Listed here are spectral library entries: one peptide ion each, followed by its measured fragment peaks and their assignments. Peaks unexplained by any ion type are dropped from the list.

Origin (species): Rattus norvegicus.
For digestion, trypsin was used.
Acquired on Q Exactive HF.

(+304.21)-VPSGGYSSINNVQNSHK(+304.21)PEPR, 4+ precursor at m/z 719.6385
mass_to_charge=702.411; height=100; annotation=b5 | mass_to_charge=1723.915; height=99; annotation=y12 | mass_to_charge=136.076; height=87; annotation=imm(Y) | mass_to_charge=404.283; height=76; annotation=b1 | mass_to_charge=1396.762; height=40; annotation=y9 | mass_to_charge=2011.064; height=35; annotation=y15 | mass_to_charge=1924.032; height=34; annotation=y14 | mass_to_charge=272.172; height=33; annotation=y2 | mass_to_charge=1609.873; height=33; annotation=y11 | mass_to_charge=498.267; height=29; annotation=y4 |
mass_to_charge=865.474; height=27; annotation=b6 | mass_to_charge=1837.000; height=27; annotation=y13 | mass_to_charge=1706.888; height=26; annotation=y12-NH3 | mass_to_charge=1495.831; height=26; annotation=y10 | mass_to_charge=1021.528; height=25; annotation=b8-H2O | mass_to_charge=1268.704; height=19; annotation=y8 | mass_to_charge=1039.538; height=16; annotation=b8 | mass_to_charge=1906.006; height=15; annotation=y14-H2O | mass_to_charge=1993.040; height=14; annotation=y15-H2O | mass_to_charge=930.568; height=13; annotation=y5 |
mass_to_charge=934.495; height=12; annotation=b7-H2O | mass_to_charge=952.506; height=12; annotation=b7 | mass_to_charge=1154.661; height=12; annotation=y7 | mass_to_charge=627.379; height=11; annotation=b4-H2O | mass_to_charge=645.389; height=11; annotation=b4 | mass_to_charge=588.367; height=11; annotation=b3 | mass_to_charge=1067.629; height=10; annotation=y6 | mass_to_charge=837.479; height=9; annotation=a6 | mass_to_charge=305.214; height=9; annotation=tag ion | mass_to_charge=1379.736; height=9; annotation=y9-NH3 |
mass_to_charge=376.288; height=9; annotation=a1 | mass_to_charge=1819.972; height=8; annotation=y13-NH3 | mass_to_charge=1236.626; height=7; annotation=y20++ | mass_to_charge=1592.844; height=6; annotation=y11-NH3 | mass_to_charge=175.119; height=5; annotation=y1 | mass_to_charge=570.357; height=5; annotation=b3-H2O | mass_to_charge=229.093; height=5; annotation=internal NN | mass_to_charge=684.400; height=4; annotation=b5-H2O | mass_to_charge=110.071; height=4; annotation=imm(H) | mass_to_charge=1134.607; height=3; annotation=b9-H2O |
mass_to_charge=299.135; height=3; annotation=internal PSGG | mass_to_charge=1152.623; height=3; annotation=b9 | mass_to_charge=255.145; height=3; annotation=y2-NH3 | mass_to_charge=2288.169; height=3; annotation=y18 | mass_to_charge=674.415; height=3; annotation=a5 | mass_to_charge=689.879; height=2; annotation=y9-H2O++ | mass_to_charge=549.230; height=2; annotation=internal PSGGYS | mass_to_charge=1107.569; height=2; annotation=y17-NH3++ | mass_to_charge=2375.201; height=2; annotation=y19 | mass_to_charge=328.161; height=2; annotation=internal NNV |
mass_to_charge=228.134; height=2; annotation=internal IN
Match probability: 0.99

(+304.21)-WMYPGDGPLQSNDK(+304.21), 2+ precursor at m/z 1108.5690
mass_to_charge=1431.741; height=100; annotation=y11 | mass_to_charge=785.398; height=89; annotation=b3 | mass_to_charge=622.334; height=76; annotation=b2 | mass_to_charge=1162.639; height=69; annotation=y8 | mass_to_charge=491.294; height=57; annotation=b1 | mass_to_charge=1054.499; height=48; annotation=b6 | mass_to_charge=451.320; height=43; annotation=y1 | mass_to_charge=767.422; height=35; annotation=y4 | mass_to_charge=757.403; height=34; annotation=a3 | mass_to_charge=305.214; height=25; annotation=tag ion |
mass_to_charge=463.299; height=22; annotation=a1 | mass_to_charge=1594.803; height=19; annotation=y12 | mass_to_charge=895.480; height=17; annotation=y5 | mass_to_charge=1105.618; height=13; annotation=y7 | mass_to_charge=680.390; height=13; annotation=y3 | mass_to_charge=566.347; height=11; annotation=y2 | mass_to_charge=1111.521; height=11; annotation=b7 | mass_to_charge=594.340; height=10; annotation=a2 | mass_to_charge=1334.687; height=9; annotation=y10 | mass_to_charge=1414.715; height=8; annotation=y11-NH3 |
mass_to_charge=1725.842; height=7; annotation=y13 | mass_to_charge=1145.611; height=7; annotation=y8-NH3 | mass_to_charge=1413.728; height=7; annotation=y11-H2O | mass_to_charge=878.453; height=7; annotation=y5-NH3 | mass_to_charge=1449.715; height=7; annotation=b10 | mass_to_charge=1321.655; height=7; annotation=b9 | mass_to_charge=1277.663; height=6; annotation=y9 | mass_to_charge=1765.809; height=5; annotation=b13 | mass_to_charge=939.471; height=4; annotation=b5 | mass_to_charge=1144.626; height=4; annotation=y8-H2O |
mass_to_charge=1100.051; height=4; annotation=p-NH3++ | mass_to_charge=537.266; height=3; annotation=internal PGDGPL | mass_to_charge=877.469; height=3; annotation=y5-H2O | mass_to_charge=1293.667; height=3; annotation=a9 | mass_to_charge=1099.563; height=3; annotation=p-H2O++ | mass_to_charge=270.108; height=2; annotation=internal PGD | mass_to_charge=1576.800; height=2; annotation=y12-H2O | mass_to_charge=1536.744; height=2; annotation=b11 | mass_to_charge=327.129; height=2; annotation=internal PGDG | mass_to_charge=882.453; height=2; annotation=b4 |
mass_to_charge=749.413; height=2; annotation=y4-H2O | mass_to_charge=396.224; height=2; annotation=internal GPLQ | mass_to_charge=1008.560; height=2; annotation=y6
Match probability: 0.99

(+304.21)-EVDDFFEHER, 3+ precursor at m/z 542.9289
mass_to_charge=120.081; height=100; annotation=imm(F) | mass_to_charge=763.380; height=65; annotation=b4 | mass_to_charge=717.332; height=43; annotation=y5 | mass_to_charge=570.263; height=30; annotation=y4 | mass_to_charge=434.257; height=29; annotation=b1 | mass_to_charge=441.221; height=23; annotation=y3 | mass_to_charge=110.071; height=21; annotation=imm(H) | mass_to_charge=648.353; height=16; annotation=b3 | mass_to_charge=175.119; height=15; annotation=y1 | mass_to_charge=533.326; height=14; annotation=b2 |
mass_to_charge=864.399; height=13; annotation=y6 | mass_to_charge=910.448; height=13; annotation=b5 | mass_to_charge=1094.455; height=8; annotation=y8 | mass_to_charge=979.427; height=7; annotation=y7 | mass_to_charge=304.162; height=7; annotation=y2 | mass_to_charge=267.109; height=6; annotation=internal EH | mass_to_charge=305.215; height=5; annotation=tag ion | mass_to_charge=552.253; height=5; annotation=y4-H2O | mass_to_charge=221.114; height=5; annotation=y3++ | mass_to_charge=882.454; height=5; annotation=a5 |
mass_to_charge=424.194; height=5; annotation=y3-NH3 | mass_to_charge=1193.523; height=4; annotation=y9 | mass_to_charge=249.098; height=4; annotation=internal EH-H2O | mass_to_charge=406.262; height=3; annotation=a1 | mass_to_charge=700.305; height=3; annotation=y5-NH3 | mass_to_charge=414.178; height=3; annotation=internal FEH | mass_to_charge=505.331; height=2; annotation=a2 | mass_to_charge=276.630; height=2; annotation=y4-H2O++ | mass_to_charge=231.061; height=2; annotation=internal DD | mass_to_charge=745.369; height=2; annotation=b4-H2O |
mass_to_charge=553.236; height=2; annotation=y4-NH3 | mass_to_charge=1076.435; height=2; annotation=y8-H2O | mass_to_charge=515.315; height=1; annotation=b2-H2O | mass_to_charge=396.150; height=1; annotation=internal EHE | mass_to_charge=215.103; height=1; annotation=internal VD | mass_to_charge=1057.516; height=1; annotation=b6 | mass_to_charge=158.092; height=1; annotation=y1-NH3 | mass_to_charge=330.130; height=1; annotation=internal VDD | mass_to_charge=847.375; height=1; annotation=y6-NH3 | mass_to_charge=1186.561; height=1; annotation=b7 |
mass_to_charge=287.135; height=1; annotation=y2-NH3 | mass_to_charge=239.114; height=1; annotation=internal EH-CO | mass_to_charge=378.142; height=1; annotation=internal EHE-H2O
Match probability: 0.99

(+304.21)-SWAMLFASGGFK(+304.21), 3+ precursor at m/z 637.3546
mass_to_charge=780.403; height=100; annotation=b4 | mass_to_charge=893.487; height=57; annotation=b5 | mass_to_charge=649.363; height=57; annotation=b3 | mass_to_charge=120.081; height=53; annotation=imm(F) | mass_to_charge=451.320; height=30; annotation=y1 | mass_to_charge=799.463; height=23; annotation=y5 | mass_to_charge=712.431; height=22; annotation=y4 | mass_to_charge=655.410; height=17; annotation=y3 | mass_to_charge=598.388; height=14; annotation=y2 | mass_to_charge=870.500; height=9; annotation=y6 |
mass_to_charge=578.326; height=7; annotation=b2 | mass_to_charge=1040.555; height=6; annotation=b6 | mass_to_charge=752.408; height=6; annotation=a4 | mass_to_charge=865.492; height=5; annotation=a5 | mass_to_charge=392.246; height=4; annotation=b1 | mass_to_charge=1017.569; height=3; annotation=y7 | mass_to_charge=621.368; height=3; annotation=a3 | mass_to_charge=305.214; height=3; annotation=tag ion | mass_to_charge=219.113; height=3; annotation=internal FA | mass_to_charge=191.118; height=3; annotation=internal FA-CO |
mass_to_charge=852.490; height=2; annotation=y6-H2O | mass_to_charge=233.165; height=2; annotation=internal LF-CO | mass_to_charge=261.160; height=2; annotation=internal LF | mass_to_charge=202.082; height=2; annotation=internal SGG | mass_to_charge=1012.561; height=2; annotation=a6 | mass_to_charge=781.452; height=2; annotation=y5-H2O | mass_to_charge=145.061; height=1; annotation=internal SG | mass_to_charge=159.076; height=1; annotation=internal AS | mass_to_charge=999.558; height=1; annotation=y7-H2O | mass_to_charge=560.315; height=1; annotation=b2-H2O |
mass_to_charge=1111.594; height=1; annotation=b7 | mass_to_charge=550.331; height=1; annotation=a2 | mass_to_charge=288.134; height=1; annotation=internal FAS-H2O | mass_to_charge=306.145; height=1; annotation=internal FAS
Match probability: 0.99

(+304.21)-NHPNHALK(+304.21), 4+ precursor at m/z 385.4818
mass_to_charge=110.071; height=100; annotation=imm(H) | mass_to_charge=451.320; height=79; annotation=y1 | mass_to_charge=876.476; height=78; annotation=a5 | mass_to_charge=419.257; height=43; annotation=b1 | mass_to_charge=767.413; height=41; annotation=b4 | mass_to_charge=556.316; height=36; annotation=b2 | mass_to_charge=564.405; height=29; annotation=y2 | mass_to_charge=904.471; height=29; annotation=b5 | mass_to_charge=305.215; height=17; annotation=tag ion | mass_to_charge=528.322; height=15; annotation=a2 |
mass_to_charge=488.257; height=10; annotation=b6++ | mass_to_charge=349.162; height=8; annotation=internal HPN | mass_to_charge=391.262; height=8; annotation=a1 | mass_to_charge=212.103; height=8; annotation=internal PN | mass_to_charge=420.200; height=6; annotation=internal PNHA | mass_to_charge=252.110; height=5; annotation=internal NH | mass_to_charge=184.108; height=5; annotation=internal PN-CO | mass_to_charge=302.161; height=5; annotation=b5+++
Match probability: 0.99